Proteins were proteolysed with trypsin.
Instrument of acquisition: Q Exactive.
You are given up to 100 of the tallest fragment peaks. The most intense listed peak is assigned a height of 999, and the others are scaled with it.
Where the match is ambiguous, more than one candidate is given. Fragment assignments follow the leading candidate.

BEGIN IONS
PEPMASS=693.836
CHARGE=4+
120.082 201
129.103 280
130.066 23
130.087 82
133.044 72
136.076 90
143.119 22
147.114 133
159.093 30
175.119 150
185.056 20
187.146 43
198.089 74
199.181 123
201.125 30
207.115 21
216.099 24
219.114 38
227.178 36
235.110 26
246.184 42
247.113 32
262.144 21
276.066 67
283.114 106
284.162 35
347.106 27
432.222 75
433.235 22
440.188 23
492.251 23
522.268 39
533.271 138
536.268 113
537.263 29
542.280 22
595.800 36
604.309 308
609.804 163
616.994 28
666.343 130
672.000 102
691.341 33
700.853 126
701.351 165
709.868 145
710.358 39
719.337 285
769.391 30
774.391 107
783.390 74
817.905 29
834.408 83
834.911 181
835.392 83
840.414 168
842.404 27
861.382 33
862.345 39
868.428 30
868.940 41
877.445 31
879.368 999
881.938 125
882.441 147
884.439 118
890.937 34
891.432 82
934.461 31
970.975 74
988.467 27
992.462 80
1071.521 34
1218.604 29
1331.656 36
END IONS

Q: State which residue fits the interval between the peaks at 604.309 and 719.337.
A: The spacing comes out at 115.028. That corresponds to aspartate (D), residue mass 115.027.

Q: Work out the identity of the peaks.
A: {"y1 +R": 175.119, "y3 +QE": 432.222, "y4 +T": 533.271, "y5 +A": 604.309, "y6 +D": 719.337, "y7 +C[+57.0215]": 879.368, "y7++": 440.188, "y8 +I": 992.462, "b6": 691.341, "b8 +VS": 877.445, "b9 +G": 934.461, "b10 +H": 1071.521, "b10++": 536.268, "b11 +F": 1218.604, "b11++": 609.804, "b12 +I": 1331.656, "b12++": 666.343, "b13++ +S": 709.868, "b14++ +F": 783.390, "b15++ +N": 840.414, "b16++ +T": 890.937, "y7-NH3": 862.345, "y14-H2O++": 842.404, "b13-H2O++": 700.853, "b13-NH3++": 701.351, "b14-H2O++": 774.391, "b16-H2O++": 881.938, "int NT-H2O": 198.089, "int IS": 201.125, "int SF-CO": 207.115, "int NT": 216.099, "int SF": 235.110, "int C[+57.0215]D": 276.066, "int C[+57.0215]DA": 347.106, "F immonium": 120.082, "C(cam) immonium": 133.044, "Y immonium": 136.076, "b16-H2O++ isotope": 882.441}

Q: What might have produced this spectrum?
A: KYGVENVSGHFISFNTIC[+57.0215]DATQER
Estimated probability: 99%

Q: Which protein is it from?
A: 4-hydroxy-3-methylbut-2-enyl diphosphate reductase, chloroplastic (ISPH, Q94B35), residues 333 to 356 (other genes whose proteins hold it: 2).